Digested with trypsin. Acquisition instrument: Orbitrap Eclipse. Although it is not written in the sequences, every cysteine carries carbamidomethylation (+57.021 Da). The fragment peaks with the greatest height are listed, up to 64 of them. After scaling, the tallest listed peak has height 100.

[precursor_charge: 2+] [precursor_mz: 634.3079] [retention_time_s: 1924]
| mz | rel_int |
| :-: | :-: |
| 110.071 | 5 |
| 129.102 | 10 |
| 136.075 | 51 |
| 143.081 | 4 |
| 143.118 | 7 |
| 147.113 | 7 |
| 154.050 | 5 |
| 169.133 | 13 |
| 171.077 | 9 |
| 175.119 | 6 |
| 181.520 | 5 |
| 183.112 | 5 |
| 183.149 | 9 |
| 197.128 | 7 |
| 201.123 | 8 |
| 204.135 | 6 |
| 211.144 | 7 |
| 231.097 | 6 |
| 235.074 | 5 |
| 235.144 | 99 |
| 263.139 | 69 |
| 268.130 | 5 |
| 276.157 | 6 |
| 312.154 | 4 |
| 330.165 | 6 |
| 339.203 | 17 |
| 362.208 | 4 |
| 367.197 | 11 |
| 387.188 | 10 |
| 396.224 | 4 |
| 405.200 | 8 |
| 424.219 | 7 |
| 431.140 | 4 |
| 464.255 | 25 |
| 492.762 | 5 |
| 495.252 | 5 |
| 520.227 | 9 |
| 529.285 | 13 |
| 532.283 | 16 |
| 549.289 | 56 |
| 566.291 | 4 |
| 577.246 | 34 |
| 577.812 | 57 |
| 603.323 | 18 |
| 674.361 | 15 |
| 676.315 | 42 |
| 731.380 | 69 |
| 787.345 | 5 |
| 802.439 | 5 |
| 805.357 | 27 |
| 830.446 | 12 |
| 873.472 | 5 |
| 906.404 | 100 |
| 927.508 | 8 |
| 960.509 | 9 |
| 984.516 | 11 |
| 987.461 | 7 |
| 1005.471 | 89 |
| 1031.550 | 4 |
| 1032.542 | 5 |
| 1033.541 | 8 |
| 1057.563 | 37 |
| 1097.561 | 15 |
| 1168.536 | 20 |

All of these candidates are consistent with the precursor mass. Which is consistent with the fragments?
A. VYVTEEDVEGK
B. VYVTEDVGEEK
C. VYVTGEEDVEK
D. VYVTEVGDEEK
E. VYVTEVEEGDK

D
Match counts for b and y ions: 9 for A, 10 for B, 8 for C, 12 for D and 9 for E.

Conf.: 0.99
Fragment assignments:
  129.102 y1-18
  136.075 imm(Y)
  147.113 y1
  183.112 internal VT-18
  201.123 internal VT
  231.097 internal TE
  235.144 a2
  263.139 b2
  276.157 y2
  312.154 internal VTE-18
  330.165 internal VTE
  362.208 b3
  387.188 y3-18
  405.200 y3
  431.140 internal GDEE
  520.227 y4
  577.246 y5
  676.315 y6
  787.345 y7-18
  805.357 y7
  906.404 y8
  987.461 y9-18
  1005.471 y9
  1168.536 y10